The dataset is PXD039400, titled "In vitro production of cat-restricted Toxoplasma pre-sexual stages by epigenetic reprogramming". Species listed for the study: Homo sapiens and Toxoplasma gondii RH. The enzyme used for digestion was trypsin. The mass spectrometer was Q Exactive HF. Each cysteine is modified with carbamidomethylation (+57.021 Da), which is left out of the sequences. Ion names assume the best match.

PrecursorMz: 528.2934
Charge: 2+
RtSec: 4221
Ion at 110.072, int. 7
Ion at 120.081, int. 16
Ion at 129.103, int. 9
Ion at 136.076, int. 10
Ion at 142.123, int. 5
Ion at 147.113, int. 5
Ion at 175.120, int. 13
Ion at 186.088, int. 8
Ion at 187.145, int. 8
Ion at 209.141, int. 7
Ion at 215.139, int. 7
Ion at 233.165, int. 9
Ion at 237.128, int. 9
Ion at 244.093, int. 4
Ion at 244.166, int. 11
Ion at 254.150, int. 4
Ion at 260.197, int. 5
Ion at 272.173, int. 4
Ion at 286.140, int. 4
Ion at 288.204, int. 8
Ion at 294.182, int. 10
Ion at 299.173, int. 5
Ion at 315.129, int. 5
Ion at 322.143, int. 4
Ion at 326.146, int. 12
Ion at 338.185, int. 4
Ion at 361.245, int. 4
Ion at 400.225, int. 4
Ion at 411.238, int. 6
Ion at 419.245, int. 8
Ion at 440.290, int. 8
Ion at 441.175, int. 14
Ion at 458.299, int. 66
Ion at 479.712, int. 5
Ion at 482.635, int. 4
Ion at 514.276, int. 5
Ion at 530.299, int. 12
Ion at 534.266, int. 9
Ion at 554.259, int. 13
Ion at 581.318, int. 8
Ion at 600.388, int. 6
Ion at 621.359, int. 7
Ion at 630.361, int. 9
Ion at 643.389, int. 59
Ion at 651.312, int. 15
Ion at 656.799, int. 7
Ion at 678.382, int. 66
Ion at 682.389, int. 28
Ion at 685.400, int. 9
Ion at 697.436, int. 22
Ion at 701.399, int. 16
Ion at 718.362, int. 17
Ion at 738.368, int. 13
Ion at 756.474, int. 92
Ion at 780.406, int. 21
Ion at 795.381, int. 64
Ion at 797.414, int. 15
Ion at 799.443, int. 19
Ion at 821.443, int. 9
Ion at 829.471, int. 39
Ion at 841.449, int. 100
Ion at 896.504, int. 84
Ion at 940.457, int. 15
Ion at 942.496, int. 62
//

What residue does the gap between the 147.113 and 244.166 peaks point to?
They sit 97.053 apart, and that matches proline (P) (residue mass 97.053).

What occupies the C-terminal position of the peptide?
K (lysine).

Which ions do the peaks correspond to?
y1 +K (147.113), y2 +P (244.166), y6 (678.382), y7 +Y (841.449), b2 +TI (215.139), y1-H2O (129.103), a2 (187.145), imm(F) (120.081), imm(Y) (136.076)

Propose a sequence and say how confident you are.
- TIYTFSVPK: 85%

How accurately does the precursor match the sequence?
The theoretical value, m/z 528.2922, yields a relative error of +2.2 ppm.

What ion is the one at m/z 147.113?
m/z: 147.113 | Ion: y1 | Description: the last residue (K), charge 1+